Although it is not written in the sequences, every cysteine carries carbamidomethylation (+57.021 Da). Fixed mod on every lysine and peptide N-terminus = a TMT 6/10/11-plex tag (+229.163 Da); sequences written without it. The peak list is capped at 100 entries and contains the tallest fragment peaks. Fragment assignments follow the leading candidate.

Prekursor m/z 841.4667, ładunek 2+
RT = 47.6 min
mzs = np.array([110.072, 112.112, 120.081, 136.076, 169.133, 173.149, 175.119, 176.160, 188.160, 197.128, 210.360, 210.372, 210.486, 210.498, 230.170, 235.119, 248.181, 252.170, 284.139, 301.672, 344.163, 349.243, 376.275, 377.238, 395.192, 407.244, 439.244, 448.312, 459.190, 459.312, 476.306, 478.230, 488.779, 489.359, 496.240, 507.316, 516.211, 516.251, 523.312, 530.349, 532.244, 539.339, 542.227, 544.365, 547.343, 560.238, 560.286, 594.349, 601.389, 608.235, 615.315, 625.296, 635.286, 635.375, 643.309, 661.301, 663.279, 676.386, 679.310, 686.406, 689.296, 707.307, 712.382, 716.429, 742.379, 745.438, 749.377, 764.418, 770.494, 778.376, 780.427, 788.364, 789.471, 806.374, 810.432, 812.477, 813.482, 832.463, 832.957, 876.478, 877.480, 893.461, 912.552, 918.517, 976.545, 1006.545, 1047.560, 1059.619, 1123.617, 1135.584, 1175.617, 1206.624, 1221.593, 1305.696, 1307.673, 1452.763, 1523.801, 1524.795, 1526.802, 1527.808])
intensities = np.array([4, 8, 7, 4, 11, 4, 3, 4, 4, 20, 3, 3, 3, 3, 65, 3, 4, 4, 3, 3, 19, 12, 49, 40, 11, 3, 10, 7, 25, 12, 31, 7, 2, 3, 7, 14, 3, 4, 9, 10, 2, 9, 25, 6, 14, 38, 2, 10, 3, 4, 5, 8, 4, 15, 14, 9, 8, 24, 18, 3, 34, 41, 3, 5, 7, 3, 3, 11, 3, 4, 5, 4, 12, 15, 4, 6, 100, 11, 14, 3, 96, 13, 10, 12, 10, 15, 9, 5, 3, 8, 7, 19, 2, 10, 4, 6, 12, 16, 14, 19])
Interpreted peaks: 376.275 (y(1) +K); 507.316 (y(2) +M); 635.375 (y(3) +Q); 764.418 (y(4) +E); 893.461 (y(5) +E); 1006.545 (y(6) +L); 1135.584 (y(7) +E); 1206.624 (y(8) +A); 1305.696 (y(9) +V); 377.238 (b(1) +F); 476.306 (b(2) +V); 547.343 (b(3) +A); 676.386 (b(4) +E); 789.471 (b(5) +L); 918.517 (b(6) +E); 1047.560 (b(7) +E); 1175.617 (b(8) +Q); 349.243 (a(1)); 448.312 (a(2)); 832.463 (p-H2O^2); 832.957 (p-NH3^2); 120.081 (immonium F); 230.170 (tag ion)
Likeliest peptide: FVAELEEQMK
Probability: 99%
Modified residues: only the fixed ones
Monoisotopic mass: 1680.9162 Da
Error: +1.5 ppm
Intensity explained: 34%
Bonds covered: 9 of 9
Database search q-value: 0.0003
Organism: Oceanidesulfovibrio marinus
Neutral mass: 1680.919 Da
Order not shown by the fragments: none

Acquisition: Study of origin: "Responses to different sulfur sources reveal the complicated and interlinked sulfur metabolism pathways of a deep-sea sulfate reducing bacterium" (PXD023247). Organism of origin: Oceanidesulfovibrio marinus. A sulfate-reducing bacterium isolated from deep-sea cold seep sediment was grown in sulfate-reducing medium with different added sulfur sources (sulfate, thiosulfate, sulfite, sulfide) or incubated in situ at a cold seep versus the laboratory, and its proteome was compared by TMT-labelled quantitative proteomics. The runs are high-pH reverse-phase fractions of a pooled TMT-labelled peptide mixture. Digestion was done with trypsin. These are HCD spectra acquired on Q Exactive Plus.